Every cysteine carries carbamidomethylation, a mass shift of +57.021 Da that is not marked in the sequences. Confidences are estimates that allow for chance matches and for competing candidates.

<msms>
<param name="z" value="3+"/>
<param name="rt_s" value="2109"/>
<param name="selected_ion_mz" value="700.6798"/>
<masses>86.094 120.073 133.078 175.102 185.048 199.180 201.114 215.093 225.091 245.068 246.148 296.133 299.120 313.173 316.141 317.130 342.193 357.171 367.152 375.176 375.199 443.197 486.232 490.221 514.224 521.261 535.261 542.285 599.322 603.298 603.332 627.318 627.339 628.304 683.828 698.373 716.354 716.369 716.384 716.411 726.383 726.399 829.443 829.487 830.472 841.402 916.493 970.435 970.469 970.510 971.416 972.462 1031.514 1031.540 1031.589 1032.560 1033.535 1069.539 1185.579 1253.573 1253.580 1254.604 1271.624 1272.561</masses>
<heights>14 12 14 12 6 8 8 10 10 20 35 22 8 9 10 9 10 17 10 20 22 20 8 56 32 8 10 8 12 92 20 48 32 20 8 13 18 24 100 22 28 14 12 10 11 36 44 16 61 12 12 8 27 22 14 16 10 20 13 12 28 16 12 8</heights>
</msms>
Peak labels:
ion	m/z
y3	375.199
y4	490.221
y5	603.298
y6	716.384
y7	829.487
y8	916.493
y9	1031.540
y15^2	829.443
b3	296.133
b4	443.197
b6	627.318
b7	726.399
b8	841.402
b9	970.469
b10	1069.539
b10^2	535.261
y6-H2O	698.373
b12-H2O	1253.580
b13-H2O^2	683.828
a6	599.322
immonium L/I	86.094
Peptide: SHAFAIVDEVDSILIDEAR
Reliability: high, 99%
Mods: none
Chemical formula: C92H146N24O32
Explained intensity: 51%
Taxon: Helicobacter pylori
Neutral mass: 2099.018 Da
Stretches of unproven order: S1-A3, A5-I6, E17-R19

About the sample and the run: Experimental condition: organism: Helicobacter pylori. Proteins were cut into peptides with trypsin.